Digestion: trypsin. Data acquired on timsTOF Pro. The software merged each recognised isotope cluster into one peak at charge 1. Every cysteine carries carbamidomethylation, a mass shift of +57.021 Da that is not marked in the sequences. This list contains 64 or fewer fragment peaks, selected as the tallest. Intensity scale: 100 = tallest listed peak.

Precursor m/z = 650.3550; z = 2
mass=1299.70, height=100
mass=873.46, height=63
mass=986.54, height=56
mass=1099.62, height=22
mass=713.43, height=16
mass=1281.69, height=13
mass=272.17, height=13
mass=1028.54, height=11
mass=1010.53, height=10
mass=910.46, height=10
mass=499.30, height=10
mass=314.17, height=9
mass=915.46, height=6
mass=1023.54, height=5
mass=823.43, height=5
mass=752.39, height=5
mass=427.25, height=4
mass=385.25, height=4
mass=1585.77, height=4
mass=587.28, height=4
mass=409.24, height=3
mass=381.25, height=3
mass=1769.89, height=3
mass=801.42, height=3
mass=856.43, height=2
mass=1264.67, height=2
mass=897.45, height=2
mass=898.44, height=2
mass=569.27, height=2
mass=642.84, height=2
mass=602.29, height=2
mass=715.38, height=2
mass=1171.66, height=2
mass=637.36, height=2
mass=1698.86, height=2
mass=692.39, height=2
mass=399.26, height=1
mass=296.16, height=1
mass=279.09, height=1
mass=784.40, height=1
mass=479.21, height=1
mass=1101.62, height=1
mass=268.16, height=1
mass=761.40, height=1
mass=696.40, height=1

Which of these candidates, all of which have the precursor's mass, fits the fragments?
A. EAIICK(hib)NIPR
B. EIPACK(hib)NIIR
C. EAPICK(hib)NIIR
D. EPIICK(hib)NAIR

Choice A (EAIICK(hib)NIPR). Compare the matched b and y ions: 13 for A, 0 for B, 1 for C and 0 for D.

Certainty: good
Interpreted peaks: 272.17: y2 +PR | 385.25: y3 +I | 499.30: y4 +N | 713.43: y5 +K(hib) | 873.46: y6 +C | 986.54: y7 +I | 1099.62: y8 +I | 314.17: b3 +EAI | 427.25: b4 +I | 587.28: b5 +C | 801.42: b6 +K(hib) | 915.46: b7 +N | 1028.54: b8 +I | 696.40: y5-NH3 | 856.43: y6-NH3 | 296.16: b3-H2O | 409.24: b4-H2O | 569.27: b5-H2O | 897.45: b7-H2O | 898.44: b7-NH3 | 1010.53: b8-H2O | 399.26: a4 | 1299.70: prec | 602.29: ICK(hib)N internal